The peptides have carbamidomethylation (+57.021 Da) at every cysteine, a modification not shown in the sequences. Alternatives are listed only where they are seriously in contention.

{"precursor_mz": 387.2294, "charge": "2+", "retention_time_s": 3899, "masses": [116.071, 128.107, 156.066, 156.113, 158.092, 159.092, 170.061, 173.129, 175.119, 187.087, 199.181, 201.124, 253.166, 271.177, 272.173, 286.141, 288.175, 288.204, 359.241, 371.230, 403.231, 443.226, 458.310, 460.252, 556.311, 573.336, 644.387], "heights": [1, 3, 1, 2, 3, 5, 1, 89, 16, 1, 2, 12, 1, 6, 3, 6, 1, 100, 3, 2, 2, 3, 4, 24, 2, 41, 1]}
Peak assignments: {"y1 +R": 175.119, "y2 +I": 288.204, "y3 +D": 403.231, "y4 +G": 460.252, "y5 +I": 573.336, "b2 +SL": 201.124, "b4 +IG": 371.230, "y1-NH3": 158.092, "y2-NH3": 271.177, "y4-NH3": 443.226, "y5-NH3": 556.311, "a2": 173.129, "int(IGD)": 286.141}
Assignment: SLIGDIR
Estimated probability: 99%
Next best: none found
Share of listed intensity explained: 91%
Bond coverage: 5 of 6
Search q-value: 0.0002
Measured neutral mass: 772.444 Da

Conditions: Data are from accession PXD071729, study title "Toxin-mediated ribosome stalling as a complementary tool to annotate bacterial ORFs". The sample comes from Mycobacterium tuberculosis H37Rv. Proteins were digested with trypsin. Spectra from Orbitrap Eclipse.